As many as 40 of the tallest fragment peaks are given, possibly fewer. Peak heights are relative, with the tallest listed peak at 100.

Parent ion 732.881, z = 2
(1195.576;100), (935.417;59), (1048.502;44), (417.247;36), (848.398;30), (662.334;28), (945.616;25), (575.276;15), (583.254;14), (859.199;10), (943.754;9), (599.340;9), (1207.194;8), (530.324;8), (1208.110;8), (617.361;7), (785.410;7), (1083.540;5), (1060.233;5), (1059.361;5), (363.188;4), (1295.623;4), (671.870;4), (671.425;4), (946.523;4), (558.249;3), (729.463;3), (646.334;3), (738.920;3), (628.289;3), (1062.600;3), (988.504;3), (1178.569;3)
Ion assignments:
ion	m/z
b3+	417.247
b4+	530.324
y5-NH3+	558.249
y5+	575.276
b5+	617.361
y8+	935.417
y9+	1048.502
y10+	1195.576
Interpretation: (cam)-LVFLSWSPDTSR 40%

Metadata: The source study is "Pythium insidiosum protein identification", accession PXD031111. This sample is of Pythium sp. PV So7 origin. Sample details: strain: Pi-S; material: cell-free culture filtrate; medium: Sabouraud dextrose broth; time: 7 days; treatment: 37 °C (body temperature). Proteins were proteolysed with trypsin. Recorded on Bruker Daltonics micrOTOF series.